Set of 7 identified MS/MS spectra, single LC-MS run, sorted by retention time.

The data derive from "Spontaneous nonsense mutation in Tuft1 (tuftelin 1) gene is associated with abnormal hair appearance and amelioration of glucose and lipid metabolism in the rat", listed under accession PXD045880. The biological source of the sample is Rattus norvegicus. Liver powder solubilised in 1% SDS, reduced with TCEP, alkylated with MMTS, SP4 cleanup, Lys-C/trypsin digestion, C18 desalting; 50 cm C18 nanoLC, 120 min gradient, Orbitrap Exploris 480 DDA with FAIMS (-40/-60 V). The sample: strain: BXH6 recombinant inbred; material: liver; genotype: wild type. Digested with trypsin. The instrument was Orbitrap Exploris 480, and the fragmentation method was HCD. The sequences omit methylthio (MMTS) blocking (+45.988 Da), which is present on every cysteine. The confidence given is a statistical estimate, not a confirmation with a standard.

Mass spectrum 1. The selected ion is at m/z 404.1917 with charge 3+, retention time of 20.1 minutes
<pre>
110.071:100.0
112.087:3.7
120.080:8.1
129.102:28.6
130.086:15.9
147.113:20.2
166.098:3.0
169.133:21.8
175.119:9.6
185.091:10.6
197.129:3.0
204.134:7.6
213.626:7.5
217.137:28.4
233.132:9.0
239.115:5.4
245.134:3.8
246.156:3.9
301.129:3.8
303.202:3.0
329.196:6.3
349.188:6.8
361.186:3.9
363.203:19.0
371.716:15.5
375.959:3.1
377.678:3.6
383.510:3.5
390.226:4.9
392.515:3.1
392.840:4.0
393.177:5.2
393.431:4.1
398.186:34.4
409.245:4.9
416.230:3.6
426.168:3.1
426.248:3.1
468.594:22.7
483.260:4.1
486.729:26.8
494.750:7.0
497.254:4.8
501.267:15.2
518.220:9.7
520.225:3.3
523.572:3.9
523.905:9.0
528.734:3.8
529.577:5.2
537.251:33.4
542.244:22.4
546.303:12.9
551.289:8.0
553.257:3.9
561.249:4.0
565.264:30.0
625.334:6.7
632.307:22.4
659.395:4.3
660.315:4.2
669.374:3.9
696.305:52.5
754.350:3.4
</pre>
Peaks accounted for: y1 +R = 175.119; y4 +PPC = 518.220; y9^2+ = 486.729; b2 +HT = 239.115; b6 = 537.251; y6-NH3 = 754.350; y6-NH3^2+ = 377.678; y10-NH3^2+ = 528.734; precursor-H2O^3+ = 398.186; Imm-H = 110.071; Imm-R-NH3 = 112.087
Sequence: HTGGSPRPPCR, 0.90
Monoisotopic mass: 1209.5495 Da
Explained intensity: 31%
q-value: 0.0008

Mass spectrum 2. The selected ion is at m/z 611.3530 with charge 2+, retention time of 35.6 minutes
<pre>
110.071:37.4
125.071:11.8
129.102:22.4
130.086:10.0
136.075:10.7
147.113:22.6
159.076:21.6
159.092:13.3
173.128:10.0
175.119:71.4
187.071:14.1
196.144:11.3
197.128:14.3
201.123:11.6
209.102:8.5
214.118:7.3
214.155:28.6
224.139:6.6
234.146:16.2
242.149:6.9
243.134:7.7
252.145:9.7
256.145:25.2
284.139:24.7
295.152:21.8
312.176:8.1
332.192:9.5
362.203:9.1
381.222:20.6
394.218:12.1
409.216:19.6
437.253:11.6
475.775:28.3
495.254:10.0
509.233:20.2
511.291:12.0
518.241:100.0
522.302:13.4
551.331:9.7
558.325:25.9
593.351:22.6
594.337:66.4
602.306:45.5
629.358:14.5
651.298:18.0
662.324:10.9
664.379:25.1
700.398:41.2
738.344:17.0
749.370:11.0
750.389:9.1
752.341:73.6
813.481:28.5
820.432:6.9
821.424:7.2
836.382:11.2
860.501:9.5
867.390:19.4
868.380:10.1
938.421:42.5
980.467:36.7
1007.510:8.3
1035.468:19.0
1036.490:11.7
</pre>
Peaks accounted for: y1 +K = 147.113; y2 +S = 234.146; y3 +Q = 362.203; y5 +PV = 558.325; y6 +A = 629.358; y7 +A = 700.398; y8 +L = 813.481; y9^2+ +H = 475.775; y10^2+ +A = 511.291; b2 +SL = 201.123; b4 +AH = 409.216; b5 +L = 522.302; b7 +AA = 664.379; b8^2+ +P = 381.222; b9 +V = 860.501; y1-H2O = 129.102; y1-NH3 = 130.086; a2 = 173.128; Imm-H = 110.071
Sequence: SLAHLAAPVQSK, 0.99
Monoisotopic mass: 1220.6877 Da
Explained intensity: 29%
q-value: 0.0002
Likely co-fragmented peptide: QILEENYGQK, charge 2, m/z 611.31; its peaks: b2 = 242.149; y3 = 332.192; y4 = 495.254; y6 = 738.344; y7 = 867.390; y8 = 980.467

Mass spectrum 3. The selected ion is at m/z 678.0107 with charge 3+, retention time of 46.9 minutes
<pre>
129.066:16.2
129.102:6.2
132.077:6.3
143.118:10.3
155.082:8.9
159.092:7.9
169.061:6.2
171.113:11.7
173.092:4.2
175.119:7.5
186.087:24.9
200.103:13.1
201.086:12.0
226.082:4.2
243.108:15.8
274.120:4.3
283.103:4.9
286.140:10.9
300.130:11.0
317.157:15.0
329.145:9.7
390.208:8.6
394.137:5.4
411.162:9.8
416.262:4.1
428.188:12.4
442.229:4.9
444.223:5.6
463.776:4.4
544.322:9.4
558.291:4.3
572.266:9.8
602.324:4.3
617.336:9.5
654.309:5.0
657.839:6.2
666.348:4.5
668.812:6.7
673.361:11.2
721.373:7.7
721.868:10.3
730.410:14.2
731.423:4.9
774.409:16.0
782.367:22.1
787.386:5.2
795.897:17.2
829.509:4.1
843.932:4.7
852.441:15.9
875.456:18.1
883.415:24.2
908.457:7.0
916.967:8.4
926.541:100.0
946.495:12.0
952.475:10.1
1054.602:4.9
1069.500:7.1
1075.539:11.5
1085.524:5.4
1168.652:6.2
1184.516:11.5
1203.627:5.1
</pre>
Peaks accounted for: y1 +R = 175.119; y3 +QL = 416.262; y4 +Q = 544.322; y5 +E = 673.361; y6 +T = 774.409; y7 +T = 875.456; y8 +A = 946.495; y9 +E = 1075.539; y10 +K = 1203.627; y10^2+ = 602.324; y11^2+ +Q = 666.348; y13^2+ +MQ = 795.897; y14^2+ +L = 852.441; y15^2+ +E = 916.967; y16^2+ +A = 952.475; b2 +GA = 129.066; b3 +A = 200.103; b4 +E = 329.145; b5 +L = 442.229; y11-NH3^2+ = 657.839; y12-H2O^2+ = 721.373; y12-NH3^2+ = 721.868; y13-NH3^2+ = 787.386; y14-NH3^2+ = 843.932; y15-NH3^2+ = 908.457; b10-NH3 = 1069.500
Sequence: GAAELMQQKEATTEQQLR, 0.99
Monoisotopic mass: 2031.0055 Da
Explained intensity: 36%
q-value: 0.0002
Likely co-fragmented peptide: GQNQPVLNITNR, charge 2, m/z 677.37; its peaks: b2 = 186.087; b3 = 300.130; y3 = 390.208; b4 = 428.188; y5 = 617.336; y8 = 926.541; y9 = 1054.602

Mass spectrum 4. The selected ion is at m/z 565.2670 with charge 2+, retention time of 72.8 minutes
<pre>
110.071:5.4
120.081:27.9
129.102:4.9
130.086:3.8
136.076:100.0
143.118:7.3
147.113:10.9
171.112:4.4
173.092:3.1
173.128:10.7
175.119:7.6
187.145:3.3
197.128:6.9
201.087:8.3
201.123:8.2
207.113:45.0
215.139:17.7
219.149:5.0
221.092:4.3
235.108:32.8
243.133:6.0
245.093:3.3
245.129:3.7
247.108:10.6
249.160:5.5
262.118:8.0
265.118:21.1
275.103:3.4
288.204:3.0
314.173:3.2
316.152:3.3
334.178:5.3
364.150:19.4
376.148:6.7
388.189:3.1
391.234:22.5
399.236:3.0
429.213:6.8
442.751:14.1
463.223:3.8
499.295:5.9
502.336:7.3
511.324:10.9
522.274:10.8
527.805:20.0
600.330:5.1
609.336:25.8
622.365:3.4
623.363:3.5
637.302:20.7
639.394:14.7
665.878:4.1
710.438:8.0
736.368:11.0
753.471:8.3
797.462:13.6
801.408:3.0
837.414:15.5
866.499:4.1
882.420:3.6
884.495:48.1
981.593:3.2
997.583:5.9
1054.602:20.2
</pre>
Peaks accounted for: y1 +K = 147.113; y3 +PF = 391.234; y4 +M = 522.274; y5 +D = 637.302; y6 +V = 736.368; y7 +T = 837.414; y1-H2O = 129.102; y1-NH3 = 130.086; b2-H2O = 275.103; b3-H2O = 376.148; a2 = 265.118; int TVD = 316.152; Imm-F = 120.081; Imm-Y = 136.076
Sequence: EYTVDMPFK, 0.99
Monoisotopic mass: 1128.5161 Da
Explained intensity: 35%
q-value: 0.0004

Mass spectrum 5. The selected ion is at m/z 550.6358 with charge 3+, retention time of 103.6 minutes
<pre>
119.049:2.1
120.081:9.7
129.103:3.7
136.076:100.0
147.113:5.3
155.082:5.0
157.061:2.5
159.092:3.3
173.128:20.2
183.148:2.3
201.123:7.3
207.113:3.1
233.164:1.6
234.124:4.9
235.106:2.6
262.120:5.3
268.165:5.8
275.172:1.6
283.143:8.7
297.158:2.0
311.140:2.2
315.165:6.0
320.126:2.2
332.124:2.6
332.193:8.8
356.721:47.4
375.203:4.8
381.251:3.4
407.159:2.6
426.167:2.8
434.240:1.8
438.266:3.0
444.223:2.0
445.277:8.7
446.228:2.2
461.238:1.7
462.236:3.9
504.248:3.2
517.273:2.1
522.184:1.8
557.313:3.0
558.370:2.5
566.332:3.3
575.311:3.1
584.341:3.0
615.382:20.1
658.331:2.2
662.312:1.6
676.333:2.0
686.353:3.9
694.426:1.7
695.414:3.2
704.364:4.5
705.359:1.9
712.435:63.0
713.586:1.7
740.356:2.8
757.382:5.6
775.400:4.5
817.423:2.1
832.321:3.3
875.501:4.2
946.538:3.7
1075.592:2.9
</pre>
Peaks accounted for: y1 +K = 147.113; y2 +Q = 275.172; y3 +G = 332.193; y4 +L = 445.277; y6 +GI = 615.382; y7 +P = 712.435; y7^2+ = 356.721; y8 +Y = 875.501; y9 +A = 946.538; y10 +E = 1075.592; b2 +TV = 201.123; b3 +N = 315.165; b4 +F = 462.236; b6 +LE = 704.364; b7 +A = 775.400; y1-H2O = 129.103; y7-NH3 = 695.414; b3-H2O = 297.158; b4-H2O = 444.223; b5-H2O = 557.313; b6-H2O = 686.353; b7-H2O = 757.382; a2 = 173.128; a4 = 434.240; int PG = 155.082; int AY-CO = 207.113; int NF-CO = 234.124; int AY = 235.106; int NF = 262.120; int PGI = 268.165; int NFL = 375.203; int PGIL = 381.251; int FLEA = 461.238; int NFLE = 504.248; int PGILGQ = 566.332; Imm-F = 120.081; Imm-Y = 136.076
Sequence: TVNFLEAYPGILGQK, 0.99
Monoisotopic mass: 1648.8825 Da
Explained intensity: 85%
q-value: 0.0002

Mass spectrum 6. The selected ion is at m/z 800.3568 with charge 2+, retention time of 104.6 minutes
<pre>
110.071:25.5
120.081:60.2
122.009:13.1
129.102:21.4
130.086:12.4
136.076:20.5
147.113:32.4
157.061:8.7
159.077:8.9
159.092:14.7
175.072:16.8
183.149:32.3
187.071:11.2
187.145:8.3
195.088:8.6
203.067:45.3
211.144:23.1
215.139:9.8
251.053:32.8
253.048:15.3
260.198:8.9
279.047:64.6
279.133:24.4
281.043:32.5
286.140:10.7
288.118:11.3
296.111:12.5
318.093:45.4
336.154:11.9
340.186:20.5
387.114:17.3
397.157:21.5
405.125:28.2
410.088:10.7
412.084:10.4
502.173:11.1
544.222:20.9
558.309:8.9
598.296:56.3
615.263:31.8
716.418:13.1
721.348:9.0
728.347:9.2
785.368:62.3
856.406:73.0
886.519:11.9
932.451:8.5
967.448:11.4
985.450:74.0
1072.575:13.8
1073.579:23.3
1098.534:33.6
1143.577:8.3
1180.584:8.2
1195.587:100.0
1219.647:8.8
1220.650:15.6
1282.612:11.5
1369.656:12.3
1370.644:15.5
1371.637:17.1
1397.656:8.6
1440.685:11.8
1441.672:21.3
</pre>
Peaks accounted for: y1 +K = 147.113; y2 +C = 296.111; y3 +T = 397.157; y4 +F = 544.222; y6 +LA = 728.347; y7 +G = 785.368; y8 +A = 856.406; y10 +LE = 1098.534; y11 +P = 1195.587; y11^2+ = 598.296; y12 +S = 1282.612; y13 +D = 1397.656; b2 +SD = 203.067; b3 +D = 318.093; b4 +S = 405.125; b5 +P = 502.173; b6 +L = 615.263; b10 = 985.450; y1-H2O = 129.102; y1-NH3 = 130.086; b4-H2O = 387.114; a2 = 175.072; int PL-CO = 183.149; int PL = 211.144; int TC = 251.053; int PLE = 340.186; Imm-F = 120.081
Sequence: SDDSPLEAGLAFTCK, 0.99
Monoisotopic mass: 1598.6956 Da
Explained intensity: 62%
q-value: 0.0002

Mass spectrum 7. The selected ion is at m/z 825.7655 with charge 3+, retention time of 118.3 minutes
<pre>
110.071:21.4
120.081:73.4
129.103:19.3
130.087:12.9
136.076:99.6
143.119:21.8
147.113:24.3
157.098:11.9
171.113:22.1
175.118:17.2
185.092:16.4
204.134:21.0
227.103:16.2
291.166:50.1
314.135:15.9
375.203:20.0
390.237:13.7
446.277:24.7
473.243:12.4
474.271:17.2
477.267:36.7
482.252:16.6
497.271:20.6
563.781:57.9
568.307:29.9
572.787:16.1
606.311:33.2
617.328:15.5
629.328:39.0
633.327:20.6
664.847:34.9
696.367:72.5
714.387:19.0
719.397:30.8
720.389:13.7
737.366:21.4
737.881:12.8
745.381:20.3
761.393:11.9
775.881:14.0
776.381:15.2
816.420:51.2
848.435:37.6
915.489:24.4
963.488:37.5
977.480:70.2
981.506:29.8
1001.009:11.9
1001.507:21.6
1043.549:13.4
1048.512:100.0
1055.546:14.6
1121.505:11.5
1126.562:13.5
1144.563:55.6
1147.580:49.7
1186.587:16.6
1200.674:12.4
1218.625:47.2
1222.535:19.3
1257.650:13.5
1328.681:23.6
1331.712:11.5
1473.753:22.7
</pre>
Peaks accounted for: y1 +K = 147.113; y2 +G = 204.134; y3 +S = 291.166; y4 +V = 390.237; y5 +S = 477.267; y6 +E = 606.311; y7 +L = 719.397; y8 +E = 848.435; y9 +E = 977.480; y10 +A = 1048.512; y11 +V = 1147.580; y12 +A = 1218.625; y13 +L = 1331.712; b2 +SP = 185.092; b5 +QLA = 497.271; b6 +A = 568.307; b7 +Q = 696.367; b10 +PST = 981.506; b11 +Y = 1144.563; b12 +L = 1257.650; b13 +A = 1328.681; y1-H2O = 129.103; y1-NH3 = 130.087; b10-H2O = 963.488; b11-H2O = 1126.562; a2 = 157.098; int AV-CO = 143.119; int AV = 171.113; int PSTYLA = 633.327; Imm-Y = 136.076
Sequence: SPQLAAQPSTYLAVAEELESVSGK, 0.95
Monoisotopic mass: 2474.2540 Da
Explained intensity: 58%
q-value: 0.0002